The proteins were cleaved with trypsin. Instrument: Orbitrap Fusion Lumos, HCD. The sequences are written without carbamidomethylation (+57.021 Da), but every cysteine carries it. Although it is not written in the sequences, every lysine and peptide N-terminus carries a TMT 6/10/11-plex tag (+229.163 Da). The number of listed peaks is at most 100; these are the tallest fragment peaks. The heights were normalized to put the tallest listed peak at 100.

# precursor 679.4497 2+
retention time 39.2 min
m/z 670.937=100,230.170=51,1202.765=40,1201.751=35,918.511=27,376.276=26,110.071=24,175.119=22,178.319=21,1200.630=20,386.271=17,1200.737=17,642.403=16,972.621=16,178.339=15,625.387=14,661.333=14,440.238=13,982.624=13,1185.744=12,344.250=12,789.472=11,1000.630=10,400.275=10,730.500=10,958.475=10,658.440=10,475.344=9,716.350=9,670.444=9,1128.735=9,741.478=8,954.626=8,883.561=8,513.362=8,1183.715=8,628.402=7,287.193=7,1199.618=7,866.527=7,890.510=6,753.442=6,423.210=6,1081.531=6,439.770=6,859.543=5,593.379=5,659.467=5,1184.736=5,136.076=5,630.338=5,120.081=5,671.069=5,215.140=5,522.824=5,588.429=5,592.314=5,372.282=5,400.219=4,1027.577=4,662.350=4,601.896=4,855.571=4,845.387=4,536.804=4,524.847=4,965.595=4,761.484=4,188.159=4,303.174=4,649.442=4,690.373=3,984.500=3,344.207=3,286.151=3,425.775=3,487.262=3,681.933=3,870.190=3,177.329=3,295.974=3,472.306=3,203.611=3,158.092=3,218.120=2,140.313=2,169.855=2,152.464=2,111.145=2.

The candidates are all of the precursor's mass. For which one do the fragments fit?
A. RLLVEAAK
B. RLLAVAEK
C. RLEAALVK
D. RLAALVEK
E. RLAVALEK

RLEAALVK, listed as C. b and y ions matched: 5 for A, 5 for B, 11 for C, 5 for D and 5 for E.

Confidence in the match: 0.99
What each peak is: 230.170 is intact tag, 376.276 is y1, 386.271 is b1, 475.344 is y2, 588.429 is y3, 628.402 is b3, 659.467 is y4, 670.444 is prec-H2O(2+), 670.937 is prec-NH3(2+), 730.500 is y5, 753.442 is b5-NH3, 859.543 is y6, 866.527 is b6-NH3, 883.561 is b6, 954.626 is y7-H2O, 965.595 is b7-NH3, 972.621 is y7, 982.624 is b7